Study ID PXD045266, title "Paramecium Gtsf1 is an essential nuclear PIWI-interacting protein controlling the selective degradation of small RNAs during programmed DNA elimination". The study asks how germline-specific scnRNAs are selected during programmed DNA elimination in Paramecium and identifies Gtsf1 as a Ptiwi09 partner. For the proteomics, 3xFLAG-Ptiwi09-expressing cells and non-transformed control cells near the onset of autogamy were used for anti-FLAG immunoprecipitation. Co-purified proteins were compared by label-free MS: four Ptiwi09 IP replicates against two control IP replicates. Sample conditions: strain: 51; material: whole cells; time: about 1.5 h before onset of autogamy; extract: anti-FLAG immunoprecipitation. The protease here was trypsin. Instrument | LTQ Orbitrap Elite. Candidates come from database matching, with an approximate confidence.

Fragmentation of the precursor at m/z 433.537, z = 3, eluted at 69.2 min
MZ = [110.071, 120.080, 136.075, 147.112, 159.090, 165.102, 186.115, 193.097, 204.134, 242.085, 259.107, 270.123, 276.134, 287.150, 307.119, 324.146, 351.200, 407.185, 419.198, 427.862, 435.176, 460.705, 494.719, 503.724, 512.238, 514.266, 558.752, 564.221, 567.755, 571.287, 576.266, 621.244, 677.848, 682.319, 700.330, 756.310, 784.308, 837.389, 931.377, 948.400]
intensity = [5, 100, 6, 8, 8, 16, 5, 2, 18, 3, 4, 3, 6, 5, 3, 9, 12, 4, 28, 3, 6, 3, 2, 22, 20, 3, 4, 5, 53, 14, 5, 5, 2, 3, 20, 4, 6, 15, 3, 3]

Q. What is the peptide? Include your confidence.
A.
1. FQWHEGYFGK (secure, 99%)

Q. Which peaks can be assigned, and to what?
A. 110.071 imm(H) | 120.080 imm(F) | 136.075 imm(Y) | 147.112 y1+ | 159.090 imm(W) | 204.134 y2+ | 259.107 b2-NH3+ | 276.134 b2+ | 324.146 internal WH | 351.200 y3+ | 419.198 y7++ | 427.862 parent-NH3+++ | 503.724 y8-NH3++ | 512.238 y8++ | 514.266 y4+ | 567.755 y9-NH3++ | 571.287 y5+ | 576.266 y9++ | 682.319 y6-H2O+ | 700.330 y6+ | 837.389 y7+ | 931.377 b7-NH3+ | 948.400 b7+

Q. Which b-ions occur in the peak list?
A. b2 and b7.

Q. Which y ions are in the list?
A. y1, y2, y3, y4, y5, y6, y7, y8 and y9.